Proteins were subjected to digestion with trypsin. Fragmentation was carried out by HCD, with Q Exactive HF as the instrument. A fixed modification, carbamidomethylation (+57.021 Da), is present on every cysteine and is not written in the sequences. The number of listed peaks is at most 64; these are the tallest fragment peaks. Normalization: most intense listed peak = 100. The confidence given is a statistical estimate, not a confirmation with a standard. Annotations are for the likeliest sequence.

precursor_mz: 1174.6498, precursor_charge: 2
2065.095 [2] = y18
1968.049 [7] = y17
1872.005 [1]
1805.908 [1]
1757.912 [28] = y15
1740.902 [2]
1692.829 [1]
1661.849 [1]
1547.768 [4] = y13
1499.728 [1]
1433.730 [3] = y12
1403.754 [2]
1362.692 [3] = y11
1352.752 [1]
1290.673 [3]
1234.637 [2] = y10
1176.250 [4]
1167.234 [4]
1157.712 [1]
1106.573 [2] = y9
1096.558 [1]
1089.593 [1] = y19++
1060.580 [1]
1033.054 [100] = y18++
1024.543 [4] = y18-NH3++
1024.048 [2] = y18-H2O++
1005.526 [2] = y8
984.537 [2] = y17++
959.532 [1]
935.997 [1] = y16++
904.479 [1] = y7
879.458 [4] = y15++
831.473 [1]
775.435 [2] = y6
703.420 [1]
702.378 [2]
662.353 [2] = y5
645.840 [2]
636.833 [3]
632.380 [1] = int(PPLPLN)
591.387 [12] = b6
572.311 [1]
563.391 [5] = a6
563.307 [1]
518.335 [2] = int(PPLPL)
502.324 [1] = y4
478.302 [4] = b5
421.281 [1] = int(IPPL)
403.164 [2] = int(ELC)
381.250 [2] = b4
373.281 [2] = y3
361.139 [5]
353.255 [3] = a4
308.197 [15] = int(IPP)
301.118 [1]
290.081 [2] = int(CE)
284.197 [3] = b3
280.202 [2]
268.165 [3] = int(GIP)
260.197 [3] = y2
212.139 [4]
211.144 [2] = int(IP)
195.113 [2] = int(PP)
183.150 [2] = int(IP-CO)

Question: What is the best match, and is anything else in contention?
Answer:
  LGIPPLPLNAQQTTELCELLK (confidence 0.99)

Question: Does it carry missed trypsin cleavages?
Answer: Missed sites: 0.

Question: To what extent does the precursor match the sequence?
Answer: The calculated m/z is 1174.6483, so the error is +1.2 ppm.